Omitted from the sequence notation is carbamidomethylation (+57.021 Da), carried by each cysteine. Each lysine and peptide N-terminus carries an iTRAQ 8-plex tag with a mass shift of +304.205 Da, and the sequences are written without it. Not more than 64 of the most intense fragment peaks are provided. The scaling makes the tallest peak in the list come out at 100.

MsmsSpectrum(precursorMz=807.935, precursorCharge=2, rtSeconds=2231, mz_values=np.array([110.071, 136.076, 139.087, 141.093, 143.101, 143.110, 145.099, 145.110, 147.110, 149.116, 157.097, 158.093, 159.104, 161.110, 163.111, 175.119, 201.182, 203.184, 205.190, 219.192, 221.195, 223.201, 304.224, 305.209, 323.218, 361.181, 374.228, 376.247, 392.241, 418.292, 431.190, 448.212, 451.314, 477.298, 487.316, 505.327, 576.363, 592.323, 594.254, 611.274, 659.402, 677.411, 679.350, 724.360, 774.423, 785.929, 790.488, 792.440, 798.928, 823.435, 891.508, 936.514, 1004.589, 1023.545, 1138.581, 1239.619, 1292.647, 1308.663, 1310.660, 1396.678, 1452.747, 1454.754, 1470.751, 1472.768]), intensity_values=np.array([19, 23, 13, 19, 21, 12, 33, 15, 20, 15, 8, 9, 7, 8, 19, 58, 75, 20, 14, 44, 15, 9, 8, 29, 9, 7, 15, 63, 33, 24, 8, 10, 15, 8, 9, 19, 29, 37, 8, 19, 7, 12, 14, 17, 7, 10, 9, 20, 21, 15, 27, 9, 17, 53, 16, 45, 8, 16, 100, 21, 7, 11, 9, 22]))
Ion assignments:
  175.119 y1 +R
  361.181 y3 +GE
  448.212 y4 +S
  611.274 y5 +Y
  724.360 y6 +I
  823.435 y7 +V
  936.514 y8 +L
  1023.545 y9 +S
  1138.581 y10 +D
  1239.619 y11 +T
  376.247 b1 +A
  477.298 b2 +T
  592.323 b3 +D
  679.350 b4 +S
  792.440 b5 +L
  891.508 b6 +V
  1004.589 b7 +I
  158.093 y1-NH3
  431.190 y4-NH3
  594.254 y5-NH3
  774.423 b5-H2O
  798.928 prec-H2O++
  136.076 imm(Y)
Suggested sequence: ATDSLVIYSGER
Probability: 0.99
PTMs: only the fixed ones
Molecular formula: C63[13C]7H115N18[15N]O24
Backbone bonds with an ion: 10 of 11
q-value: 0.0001
Precursor neutral mass: 1613.855 Da
Cleavage: one end was not made by the enzyme

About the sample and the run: The analysed material came from Penaeus vannamei. Sample details: material: hepatopancreas; treatment: white spot syndrome virus infection; time: 12 h post infection. Peptides were generated by digestion with trypsin. The instrument was Q Exactive HF.